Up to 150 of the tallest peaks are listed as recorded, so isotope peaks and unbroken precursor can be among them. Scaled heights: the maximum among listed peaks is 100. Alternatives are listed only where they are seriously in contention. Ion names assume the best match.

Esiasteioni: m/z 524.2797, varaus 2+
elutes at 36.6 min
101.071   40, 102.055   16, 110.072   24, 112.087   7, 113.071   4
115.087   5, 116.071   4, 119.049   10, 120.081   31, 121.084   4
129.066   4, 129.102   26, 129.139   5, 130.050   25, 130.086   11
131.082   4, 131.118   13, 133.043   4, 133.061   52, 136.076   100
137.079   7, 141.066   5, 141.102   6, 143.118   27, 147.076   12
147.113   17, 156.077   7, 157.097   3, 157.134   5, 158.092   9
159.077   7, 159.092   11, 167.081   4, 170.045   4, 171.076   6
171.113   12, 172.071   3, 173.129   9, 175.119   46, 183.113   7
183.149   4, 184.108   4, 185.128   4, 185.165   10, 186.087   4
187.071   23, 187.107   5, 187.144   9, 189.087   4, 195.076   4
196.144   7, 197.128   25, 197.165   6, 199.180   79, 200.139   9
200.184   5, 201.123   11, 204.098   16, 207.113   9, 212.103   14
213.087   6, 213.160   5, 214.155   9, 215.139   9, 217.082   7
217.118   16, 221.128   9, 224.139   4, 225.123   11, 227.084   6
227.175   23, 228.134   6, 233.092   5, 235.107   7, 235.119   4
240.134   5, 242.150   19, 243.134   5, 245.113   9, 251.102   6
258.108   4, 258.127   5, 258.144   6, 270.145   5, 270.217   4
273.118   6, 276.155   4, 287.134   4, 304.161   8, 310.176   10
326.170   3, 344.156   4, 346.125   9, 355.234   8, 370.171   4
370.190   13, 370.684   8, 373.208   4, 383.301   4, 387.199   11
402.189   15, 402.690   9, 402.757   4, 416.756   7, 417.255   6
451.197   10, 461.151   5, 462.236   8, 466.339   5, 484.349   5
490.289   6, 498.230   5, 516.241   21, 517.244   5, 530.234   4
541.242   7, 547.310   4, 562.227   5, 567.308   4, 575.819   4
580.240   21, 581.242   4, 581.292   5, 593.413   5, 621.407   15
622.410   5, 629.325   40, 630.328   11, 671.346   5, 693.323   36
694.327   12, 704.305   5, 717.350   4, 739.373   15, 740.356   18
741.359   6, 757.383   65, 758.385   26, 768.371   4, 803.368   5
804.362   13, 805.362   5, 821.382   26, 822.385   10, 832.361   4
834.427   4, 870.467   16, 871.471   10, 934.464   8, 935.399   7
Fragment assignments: 175.119 [y1 +R] | 304.161 [y2 +E] | 451.197 [y3 +M(ox)] | 580.240 [y4 +E] | 693.323 [y5 +L] | 821.382 [y6 +Q] | 934.464 [y7 +L] | 227.175 [b2 +IL] | 355.234 [b3 +Q] | 158.092 [y1-NH3] | 287.134 [y2-NH3] | 387.199 [y3-CH4SO] | 516.241 [y4-CH4SO] | 562.227 [y4-H2O] | 629.325 [y5-CH4SO] | 757.383 [y6-CH4SO] | 803.368 [y6-H2O] | 804.362 [y6-NH3] | 402.189 [y6-H2O++] | 870.467 [y7-CH4SO] | 199.180 [a2] | 101.071 [imm Q] | 102.055 [imm E] | 112.087 [imm R-NH3] | 200.184 [a2 isotope] | 402.690 [y6-H2O++ isotope] | 517.244 [y4-CH4SO isotope] | 581.242 [y4 isotope] | 630.328 [y5-CH4SO isotope] | 694.327 [y5 isotope] | 758.385 [y6-CH4SO isotope] | 805.362 [y6-NH3 isotope] | 822.385 [y6 isotope] | 871.471 [y7-CH4SO isotope]
Sequence: ILQLEM(ox)ER [99%]
PTMs: oxidation on M6
Molecular formula: C44H78N12O15S
Calculated mass: 1046.5430 Da
Precursor error: +1.7 ppm
Cleavages seen: 7 of 7
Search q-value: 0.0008

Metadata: The sample under study is from Synechococcus elongatus PCC 7942 = FACHB-805. The sample: strain: PCC 7942; material: isolated thylakoid membranes; genotype: wild type; medium: BG11; treatment: growth light (40 µmol photons m-2 s-1); time: 14 days. Peptides were generated by digestion with trypsin. The instrument in this experiment was Q Exactive.